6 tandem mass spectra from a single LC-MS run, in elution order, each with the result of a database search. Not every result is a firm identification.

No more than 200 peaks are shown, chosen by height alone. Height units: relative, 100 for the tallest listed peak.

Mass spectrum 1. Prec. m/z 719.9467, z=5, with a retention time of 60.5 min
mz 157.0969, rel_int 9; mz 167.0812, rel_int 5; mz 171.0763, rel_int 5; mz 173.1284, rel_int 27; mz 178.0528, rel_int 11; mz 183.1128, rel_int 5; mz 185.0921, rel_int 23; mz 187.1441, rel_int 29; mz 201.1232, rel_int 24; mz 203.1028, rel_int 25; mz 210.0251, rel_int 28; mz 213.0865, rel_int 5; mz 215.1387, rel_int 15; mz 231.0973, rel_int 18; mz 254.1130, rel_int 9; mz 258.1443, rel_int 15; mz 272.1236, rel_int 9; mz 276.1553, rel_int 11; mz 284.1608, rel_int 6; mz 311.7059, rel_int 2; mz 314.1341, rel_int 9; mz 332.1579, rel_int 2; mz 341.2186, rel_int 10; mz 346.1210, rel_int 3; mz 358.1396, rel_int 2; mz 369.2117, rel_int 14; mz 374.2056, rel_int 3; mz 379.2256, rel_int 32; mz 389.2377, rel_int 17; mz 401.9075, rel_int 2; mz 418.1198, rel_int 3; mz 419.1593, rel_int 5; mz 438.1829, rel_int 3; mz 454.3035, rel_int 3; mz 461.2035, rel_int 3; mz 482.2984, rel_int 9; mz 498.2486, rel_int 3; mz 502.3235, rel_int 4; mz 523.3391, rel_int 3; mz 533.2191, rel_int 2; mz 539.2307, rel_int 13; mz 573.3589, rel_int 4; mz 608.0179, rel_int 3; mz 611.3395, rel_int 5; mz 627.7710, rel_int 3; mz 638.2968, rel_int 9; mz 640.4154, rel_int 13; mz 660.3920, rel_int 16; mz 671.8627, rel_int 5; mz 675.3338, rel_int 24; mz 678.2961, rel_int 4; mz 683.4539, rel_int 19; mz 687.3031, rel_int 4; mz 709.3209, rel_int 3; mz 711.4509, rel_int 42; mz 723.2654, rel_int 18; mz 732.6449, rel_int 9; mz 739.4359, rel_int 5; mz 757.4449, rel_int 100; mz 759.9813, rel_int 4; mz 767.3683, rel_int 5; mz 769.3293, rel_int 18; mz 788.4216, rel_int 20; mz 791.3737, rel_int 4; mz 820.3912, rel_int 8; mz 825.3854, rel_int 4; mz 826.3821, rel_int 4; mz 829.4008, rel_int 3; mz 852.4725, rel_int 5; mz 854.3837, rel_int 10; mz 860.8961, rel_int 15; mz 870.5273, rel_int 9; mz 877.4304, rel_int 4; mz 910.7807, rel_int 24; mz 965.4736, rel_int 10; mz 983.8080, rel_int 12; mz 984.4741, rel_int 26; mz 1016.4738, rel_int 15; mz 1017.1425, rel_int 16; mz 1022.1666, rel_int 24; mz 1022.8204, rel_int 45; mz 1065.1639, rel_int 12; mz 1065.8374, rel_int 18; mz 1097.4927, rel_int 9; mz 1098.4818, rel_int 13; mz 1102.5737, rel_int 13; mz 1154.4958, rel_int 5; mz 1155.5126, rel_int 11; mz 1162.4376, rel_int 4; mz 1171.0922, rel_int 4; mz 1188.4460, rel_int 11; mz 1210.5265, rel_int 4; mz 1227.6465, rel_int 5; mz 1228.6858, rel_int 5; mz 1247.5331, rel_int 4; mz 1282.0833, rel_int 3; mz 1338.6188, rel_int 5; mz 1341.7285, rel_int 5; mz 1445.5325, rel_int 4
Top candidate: ISTTENGYTC[Carbamidomethyl]QHWN[Deamidated]AQKPHNHGYIPSALLEK
Match confidence: tentative, 60%
Other possibilities: ISTTENGYTC[Carbamidomethyl]QHWNAQ[Deamidated]KPHNHGYIPSALLEK - speculative, 20%; ISTTEN[Deamidated]GYTC[Carbamidomethyl]QHWNAQKPHNHGYIPSALLEK - speculative, 15%
Protein match: Plasminogen (LOC106571394, A0A1S3MAB2)
Residues: 197-227
Protein's organism: Salmo salar
Fragment assignments for the leading candidate: 276.1553 y2, 389.2377 y3, 502.3235 y4, 573.3589 y5, 660.3920 y6, 757.4449 y7, 379.2256 y7++, 870.5273 y8, 1341.7285 y12, 788.4216 y14++, 852.4725 y15++, 611.3395 y16+++, 1102.5737 y19++, 1171.0922 y20++, 910.7807 y23+++, 1022.1666 y26+++, 1065.1639 y27+++, 201.1232 b2, 1282.0833 b22++, 258.1443 y2-H2O, 739.4359 y7-H2O, 183.1128 b2-H2O, 284.1608 b3-H2O, 173.1284 a2, 369.2117 internal-IPSA, 374.2056 internal-YIP, 482.2984 internal-PSALL

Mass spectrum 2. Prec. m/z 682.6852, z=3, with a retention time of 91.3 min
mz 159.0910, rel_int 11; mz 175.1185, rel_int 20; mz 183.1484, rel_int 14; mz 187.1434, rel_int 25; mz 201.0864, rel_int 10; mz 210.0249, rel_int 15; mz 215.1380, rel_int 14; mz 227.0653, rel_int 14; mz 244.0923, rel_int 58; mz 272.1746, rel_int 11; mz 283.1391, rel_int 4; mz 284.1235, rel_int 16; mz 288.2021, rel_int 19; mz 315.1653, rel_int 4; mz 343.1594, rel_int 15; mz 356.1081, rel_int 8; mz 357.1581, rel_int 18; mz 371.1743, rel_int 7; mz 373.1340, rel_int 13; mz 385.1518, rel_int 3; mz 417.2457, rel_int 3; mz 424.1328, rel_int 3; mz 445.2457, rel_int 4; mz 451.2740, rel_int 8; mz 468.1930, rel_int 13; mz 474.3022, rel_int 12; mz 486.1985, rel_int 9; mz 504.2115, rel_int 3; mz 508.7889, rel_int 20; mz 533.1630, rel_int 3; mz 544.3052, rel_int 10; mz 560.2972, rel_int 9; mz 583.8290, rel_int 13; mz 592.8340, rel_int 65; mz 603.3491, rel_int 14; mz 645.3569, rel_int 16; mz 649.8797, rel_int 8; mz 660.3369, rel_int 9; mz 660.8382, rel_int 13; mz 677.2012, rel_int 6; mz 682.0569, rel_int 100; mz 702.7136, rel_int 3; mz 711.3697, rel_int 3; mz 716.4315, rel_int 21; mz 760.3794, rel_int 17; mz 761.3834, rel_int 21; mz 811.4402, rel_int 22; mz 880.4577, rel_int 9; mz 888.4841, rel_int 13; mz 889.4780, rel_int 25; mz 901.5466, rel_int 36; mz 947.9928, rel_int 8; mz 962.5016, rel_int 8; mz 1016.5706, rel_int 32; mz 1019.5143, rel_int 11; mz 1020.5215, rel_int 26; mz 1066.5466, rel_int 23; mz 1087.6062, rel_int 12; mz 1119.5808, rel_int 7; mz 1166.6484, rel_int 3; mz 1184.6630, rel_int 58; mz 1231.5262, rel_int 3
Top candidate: DQEC[Carbamidomethyl]LTIPAN[Deamidated]GKIESVLR at M+2
Match confidence: good, 90%
Theoretical neutral mass: 2043.0307 Da
Bond coverage: 12 of 17
Protein match: Plasminogen (LOC106571394, A0A1S3MAB2)
Residues: 70-87
Protein's organism: Salmo salar
Order taken from the database: D1-Q2, L5-I7, G11-K12, S15-V16
Fragment assignments: 175.1185 y1, 288.2021 y2, 474.3022 y4, 603.3491 y5, 716.4315 y6, 901.5466 y8, 451.2740 y8++, 1016.5706 y9, 508.7889 y9++, 1087.6062 y10, 544.3052 y10++, 1184.6630 y11, 592.8340 y11++, 244.0923 b2, 373.1340 b3, 533.1630 b4, 1166.6484 y11-H2O, 583.8290 y11-H2O++, 227.0653 b2-NH3, 356.1081 b3-NH3, 187.1434 internal-LT-CO, 215.1380 internal-LT, 284.1235 internal-PAN[Deamidated], 504.2115 internal-EC[Carbamidomethyl]LT

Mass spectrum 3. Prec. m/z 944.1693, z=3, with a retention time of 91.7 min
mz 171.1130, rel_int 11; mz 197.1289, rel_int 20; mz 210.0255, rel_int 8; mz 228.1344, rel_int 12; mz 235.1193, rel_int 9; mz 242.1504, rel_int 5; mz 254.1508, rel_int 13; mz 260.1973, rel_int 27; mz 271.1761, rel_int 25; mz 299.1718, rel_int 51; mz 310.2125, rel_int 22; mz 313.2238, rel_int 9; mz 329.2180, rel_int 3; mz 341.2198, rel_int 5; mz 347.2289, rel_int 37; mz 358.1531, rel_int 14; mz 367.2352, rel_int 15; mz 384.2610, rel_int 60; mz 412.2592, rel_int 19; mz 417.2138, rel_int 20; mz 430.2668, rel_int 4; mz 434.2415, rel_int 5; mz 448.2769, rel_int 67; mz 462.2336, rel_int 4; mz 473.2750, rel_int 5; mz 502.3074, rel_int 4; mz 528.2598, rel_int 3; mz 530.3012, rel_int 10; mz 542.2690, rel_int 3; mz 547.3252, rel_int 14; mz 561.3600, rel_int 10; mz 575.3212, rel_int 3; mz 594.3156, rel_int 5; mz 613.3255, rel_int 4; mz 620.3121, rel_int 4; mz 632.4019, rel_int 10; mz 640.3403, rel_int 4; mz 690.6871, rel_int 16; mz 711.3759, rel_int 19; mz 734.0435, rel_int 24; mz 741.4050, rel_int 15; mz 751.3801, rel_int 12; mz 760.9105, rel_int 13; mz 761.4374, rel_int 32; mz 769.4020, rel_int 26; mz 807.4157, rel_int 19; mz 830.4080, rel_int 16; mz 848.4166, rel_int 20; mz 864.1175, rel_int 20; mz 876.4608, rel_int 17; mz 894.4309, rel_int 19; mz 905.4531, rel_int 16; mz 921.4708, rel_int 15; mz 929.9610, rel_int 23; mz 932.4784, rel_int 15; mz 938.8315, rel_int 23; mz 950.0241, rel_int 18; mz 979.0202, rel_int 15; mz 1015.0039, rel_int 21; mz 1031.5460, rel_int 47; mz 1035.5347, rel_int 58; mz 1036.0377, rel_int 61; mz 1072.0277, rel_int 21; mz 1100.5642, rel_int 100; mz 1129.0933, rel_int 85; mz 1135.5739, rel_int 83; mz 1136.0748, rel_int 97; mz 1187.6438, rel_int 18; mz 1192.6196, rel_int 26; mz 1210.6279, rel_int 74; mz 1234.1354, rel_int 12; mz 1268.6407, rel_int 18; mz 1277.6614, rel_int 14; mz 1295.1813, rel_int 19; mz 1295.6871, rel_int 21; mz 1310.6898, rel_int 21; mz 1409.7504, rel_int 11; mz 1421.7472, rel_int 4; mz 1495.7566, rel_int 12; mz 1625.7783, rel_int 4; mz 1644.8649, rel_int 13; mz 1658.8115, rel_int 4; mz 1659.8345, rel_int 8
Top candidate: AGLGLYGHYVRPHVGTYLDEAITSIK
Match confidence: firm, 99%
Theoretical neutral mass: 2829.4814 Da
Bond coverage: 18 of 25
Cleavage: one end was not made by the enzyme
Order taken from the database: A1-L3, G7-H8, P12-H13, G15-Y17, I25-K26
Fragment assignments: 260.1973 y2, 347.2289 y3, 448.2769 y4, 561.3600 y5, 632.4019 y6, 761.4374 y7, 876.4608 y8, 1310.6898 y12, 1409.7504 y13, 950.0241 y17++, 1295.1813 y23++, 242.1504 b3, 299.1718 b4, 412.2592 b5, 575.3212 b6, 769.4020 b8, 1031.5460 b10, 1187.6438 b11, 594.3156 b11++, 1421.7472 b13, 711.3759 b13++, 760.9105 b14++, 921.4708 b17++, 1035.5347 b19++, 1135.5739 b21++, 329.2180 y3-H2O, 430.2668 y4-H2O, 751.3801 b8-H2O, 1234.1354 b23-NH3++, 271.1761 a4, 384.2610 a5, 547.3252 a6, 741.4050 a8, 171.1130 internal-GL, 228.1344 internal-GLG, 235.1193 internal-PH, 341.2198 internal-GLGL, 358.1531 internal-YGH, 1036.0377 b19++ M+1, 1136.0748 b21++ M+1, 1295.6871 y23++ M+1

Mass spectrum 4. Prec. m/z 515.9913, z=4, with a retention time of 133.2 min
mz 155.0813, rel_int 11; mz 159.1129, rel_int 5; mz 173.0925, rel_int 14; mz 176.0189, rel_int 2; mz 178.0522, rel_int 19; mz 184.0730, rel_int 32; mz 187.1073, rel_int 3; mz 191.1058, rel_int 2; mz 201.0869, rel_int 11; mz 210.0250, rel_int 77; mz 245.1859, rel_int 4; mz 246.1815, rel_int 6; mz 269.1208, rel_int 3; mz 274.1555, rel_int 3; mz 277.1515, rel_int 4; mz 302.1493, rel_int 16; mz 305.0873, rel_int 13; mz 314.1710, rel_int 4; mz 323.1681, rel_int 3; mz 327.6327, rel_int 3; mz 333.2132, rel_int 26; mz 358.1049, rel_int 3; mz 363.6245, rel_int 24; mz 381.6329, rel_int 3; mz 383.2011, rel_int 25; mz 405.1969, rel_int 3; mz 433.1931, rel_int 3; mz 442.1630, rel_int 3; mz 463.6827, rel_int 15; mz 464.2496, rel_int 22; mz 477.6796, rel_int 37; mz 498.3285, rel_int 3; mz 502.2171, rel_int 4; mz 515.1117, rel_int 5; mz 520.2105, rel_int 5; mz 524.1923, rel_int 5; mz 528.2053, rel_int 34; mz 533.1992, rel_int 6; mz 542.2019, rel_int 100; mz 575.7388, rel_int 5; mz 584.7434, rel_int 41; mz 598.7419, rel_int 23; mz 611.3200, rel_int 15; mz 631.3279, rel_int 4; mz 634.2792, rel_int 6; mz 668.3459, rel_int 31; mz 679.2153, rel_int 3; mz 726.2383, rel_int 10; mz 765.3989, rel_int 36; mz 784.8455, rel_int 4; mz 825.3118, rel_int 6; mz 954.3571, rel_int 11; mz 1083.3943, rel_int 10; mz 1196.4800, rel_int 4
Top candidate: no confident match

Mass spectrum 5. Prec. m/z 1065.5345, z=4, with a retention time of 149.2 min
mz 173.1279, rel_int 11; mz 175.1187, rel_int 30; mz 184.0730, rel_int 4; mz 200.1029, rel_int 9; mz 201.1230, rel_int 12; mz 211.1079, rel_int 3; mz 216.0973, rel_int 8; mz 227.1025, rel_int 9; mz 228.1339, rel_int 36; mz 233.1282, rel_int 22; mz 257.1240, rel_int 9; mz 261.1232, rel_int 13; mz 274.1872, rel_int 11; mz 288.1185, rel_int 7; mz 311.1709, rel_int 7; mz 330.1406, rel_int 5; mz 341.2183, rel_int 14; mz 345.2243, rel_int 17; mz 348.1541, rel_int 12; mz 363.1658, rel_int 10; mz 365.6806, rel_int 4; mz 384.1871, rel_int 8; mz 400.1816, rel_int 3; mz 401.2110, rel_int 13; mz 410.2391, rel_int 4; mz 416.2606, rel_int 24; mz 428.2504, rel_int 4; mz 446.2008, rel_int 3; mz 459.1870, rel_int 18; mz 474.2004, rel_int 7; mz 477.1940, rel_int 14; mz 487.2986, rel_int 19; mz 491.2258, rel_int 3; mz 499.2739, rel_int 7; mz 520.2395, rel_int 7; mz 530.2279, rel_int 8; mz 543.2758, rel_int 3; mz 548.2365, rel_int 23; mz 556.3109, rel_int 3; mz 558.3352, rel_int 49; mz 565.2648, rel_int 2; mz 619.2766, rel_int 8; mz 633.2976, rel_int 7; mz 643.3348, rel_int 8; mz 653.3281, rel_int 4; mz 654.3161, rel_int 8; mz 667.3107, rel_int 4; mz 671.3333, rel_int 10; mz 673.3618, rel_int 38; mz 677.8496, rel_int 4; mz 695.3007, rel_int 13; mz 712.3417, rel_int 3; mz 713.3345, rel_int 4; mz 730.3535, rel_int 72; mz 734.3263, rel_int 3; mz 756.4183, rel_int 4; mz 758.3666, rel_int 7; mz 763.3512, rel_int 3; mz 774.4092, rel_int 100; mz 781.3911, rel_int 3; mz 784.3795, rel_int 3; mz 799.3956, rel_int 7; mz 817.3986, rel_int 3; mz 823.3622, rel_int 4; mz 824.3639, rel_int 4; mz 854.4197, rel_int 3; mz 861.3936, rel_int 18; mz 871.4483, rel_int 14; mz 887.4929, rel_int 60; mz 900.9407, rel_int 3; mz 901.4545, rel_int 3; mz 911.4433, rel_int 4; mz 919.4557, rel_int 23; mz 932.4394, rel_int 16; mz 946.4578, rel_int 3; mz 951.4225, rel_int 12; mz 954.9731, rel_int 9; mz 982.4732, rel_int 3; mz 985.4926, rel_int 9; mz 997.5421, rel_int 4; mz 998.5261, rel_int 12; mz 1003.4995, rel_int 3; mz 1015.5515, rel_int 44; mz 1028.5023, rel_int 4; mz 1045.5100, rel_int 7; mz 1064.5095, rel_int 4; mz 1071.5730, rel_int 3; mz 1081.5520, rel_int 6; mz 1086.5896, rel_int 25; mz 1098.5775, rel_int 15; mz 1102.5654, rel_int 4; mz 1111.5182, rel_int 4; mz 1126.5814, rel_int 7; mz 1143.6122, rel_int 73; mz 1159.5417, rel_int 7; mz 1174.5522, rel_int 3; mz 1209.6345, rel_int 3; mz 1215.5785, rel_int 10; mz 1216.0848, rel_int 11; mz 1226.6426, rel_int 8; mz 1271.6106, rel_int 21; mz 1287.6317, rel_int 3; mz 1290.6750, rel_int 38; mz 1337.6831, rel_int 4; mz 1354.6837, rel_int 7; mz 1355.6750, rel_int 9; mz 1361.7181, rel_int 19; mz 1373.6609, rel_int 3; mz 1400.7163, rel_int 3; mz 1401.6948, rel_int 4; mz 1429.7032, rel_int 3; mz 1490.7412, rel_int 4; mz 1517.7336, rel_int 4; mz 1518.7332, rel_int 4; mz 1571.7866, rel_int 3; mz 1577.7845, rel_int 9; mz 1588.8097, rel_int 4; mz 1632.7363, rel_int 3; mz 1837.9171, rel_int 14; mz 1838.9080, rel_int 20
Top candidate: SLEAVNIWMDKITLDVPMVETLKDNMPELAMPTMPER at M+1
Match confidence: good, 90%
Theoretical neutral mass: 4257.0904 Da
Bond coverage: 14 of 36
Protein match: Apolipoprotein B-100 (LOC106571178, A0A1S3M854)
Residues: 1219-1255
Protein's organism: Salmo salar
Order taken from the database: S1-L2, E3-D10, T13-V16, P17-M26, T33-M34, P35-E36
Fragment assignments: 175.1187 y1, 401.2110 y3, 633.2976 y5, 730.3535 y6, 365.6806 y6++, 861.3936 y7, 932.4394 y8, 1045.5100 y9, 1174.5522 y10, 1271.6106 y11, 1215.5785 y21++, 1429.7032 y25++, 201.1230 b2, 1159.5417 b10, 1287.6317 b11, 1400.7163 b12, 384.1871 y3-NH3, 712.3417 y6-H2O, 173.1279 a2, 1216.0848 y21++ M+1

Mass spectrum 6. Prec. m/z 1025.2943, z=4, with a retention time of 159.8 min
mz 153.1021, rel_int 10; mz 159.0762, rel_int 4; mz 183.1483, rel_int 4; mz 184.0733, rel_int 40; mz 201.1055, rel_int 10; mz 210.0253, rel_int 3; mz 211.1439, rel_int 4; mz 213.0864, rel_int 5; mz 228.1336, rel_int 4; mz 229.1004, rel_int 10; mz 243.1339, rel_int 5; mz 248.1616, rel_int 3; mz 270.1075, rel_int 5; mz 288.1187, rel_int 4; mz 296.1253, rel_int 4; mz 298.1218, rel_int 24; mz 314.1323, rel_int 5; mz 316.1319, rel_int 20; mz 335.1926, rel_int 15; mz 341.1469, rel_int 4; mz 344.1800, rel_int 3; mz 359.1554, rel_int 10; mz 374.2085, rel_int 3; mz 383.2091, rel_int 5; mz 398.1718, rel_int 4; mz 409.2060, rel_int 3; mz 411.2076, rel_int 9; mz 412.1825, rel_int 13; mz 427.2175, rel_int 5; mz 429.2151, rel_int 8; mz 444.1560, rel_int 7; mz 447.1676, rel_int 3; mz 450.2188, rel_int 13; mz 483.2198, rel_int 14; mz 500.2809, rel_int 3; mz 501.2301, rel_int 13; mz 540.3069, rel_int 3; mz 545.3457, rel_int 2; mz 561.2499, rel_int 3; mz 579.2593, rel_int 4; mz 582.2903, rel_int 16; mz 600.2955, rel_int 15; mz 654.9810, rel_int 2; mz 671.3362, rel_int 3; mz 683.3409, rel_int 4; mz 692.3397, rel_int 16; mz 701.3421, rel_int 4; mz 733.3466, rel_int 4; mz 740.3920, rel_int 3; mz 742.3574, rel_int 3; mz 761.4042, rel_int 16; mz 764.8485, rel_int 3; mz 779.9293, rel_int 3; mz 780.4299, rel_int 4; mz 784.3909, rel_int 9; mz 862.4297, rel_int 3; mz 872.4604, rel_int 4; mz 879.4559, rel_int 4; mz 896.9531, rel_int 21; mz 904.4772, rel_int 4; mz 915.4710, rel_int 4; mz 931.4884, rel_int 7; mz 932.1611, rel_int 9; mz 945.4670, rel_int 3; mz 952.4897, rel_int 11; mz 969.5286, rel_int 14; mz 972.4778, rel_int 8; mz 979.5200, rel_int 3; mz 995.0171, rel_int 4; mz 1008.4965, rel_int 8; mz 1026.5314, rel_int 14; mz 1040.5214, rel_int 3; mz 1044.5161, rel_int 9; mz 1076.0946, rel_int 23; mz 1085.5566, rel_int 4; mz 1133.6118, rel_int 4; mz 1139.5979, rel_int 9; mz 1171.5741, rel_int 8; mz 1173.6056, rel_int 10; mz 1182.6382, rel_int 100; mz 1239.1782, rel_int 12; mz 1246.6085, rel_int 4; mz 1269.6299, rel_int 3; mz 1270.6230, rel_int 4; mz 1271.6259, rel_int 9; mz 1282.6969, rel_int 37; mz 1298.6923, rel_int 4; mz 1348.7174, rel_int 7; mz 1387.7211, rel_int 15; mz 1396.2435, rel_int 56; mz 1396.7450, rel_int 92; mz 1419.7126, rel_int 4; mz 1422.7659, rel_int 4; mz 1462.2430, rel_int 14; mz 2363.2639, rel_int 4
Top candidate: GTEAAAVTTIEIM[Oxidation]PMSLPDTIMLNRPFLLFILEDSTK at M+3
Match confidence: fair, 80%
Other possibilities: GTEAAAVTTIEIMPM[Oxidation]SLPDTIMLNRPFLLFILEDSTK at M+3 - speculative, 5%
Protein match: Alpha-1-antitrypsin homolog (LOC106608112, A0A1S3SAE4)
Residues: 376-412
Protein's organism: Salmo salar
Fragment assignments for the leading candidate: 248.1616 y2, 335.1926 y3, 450.2188 y4, 579.2593 y5, 692.3397 y6, 952.4897 y8, 1422.7659 y12, 1076.0946 y18++, 1133.6118 y19++, 2363.2639 y20, 1396.2435 y24++, 159.0762 b2, 288.1187 b3, 359.1554 b4, 501.2301 b6, 600.2955 b7, 701.3421 b8, 915.4710 b10, 1044.5161 b11, 561.2499 y5-H2O, 1173.6056 y20-NH3++, 1387.7211 y24-NH3++, 270.1075 b3-H2O, 341.1469 b4-H2O, 412.1825 b5-H2O, 483.2198 b6-H2O, 582.2903 b7-H2O, 683.3409 b8-H2O, 784.3909 b9-H2O, 1139.5979 b12-H2O, 296.1253 internal-PDT-H2O, 298.1218 internal-PMS-H2O, 314.1323 internal-PDT, 316.1319 internal-PMS, 344.1800 internal-TIE, 427.2175 internal-LPDT, 429.2151 internal-PMSL, 1396.7450 y24++ M+1

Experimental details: The sample material stems from Salmo salar. Plasma diluted to 40 µg protein, in-solution trypsin digestion, ZipTip C18 cleanup; nanoLC on 50 cm Acclaim PepMap C18 coupled to Q Exactive, DDA top-10 HCD, label-free MS1 quantification with MaxQuant. Experimental condition: material: blood plasma. The peptides come from proteins digested with trypsin. The data come from Q Exactive.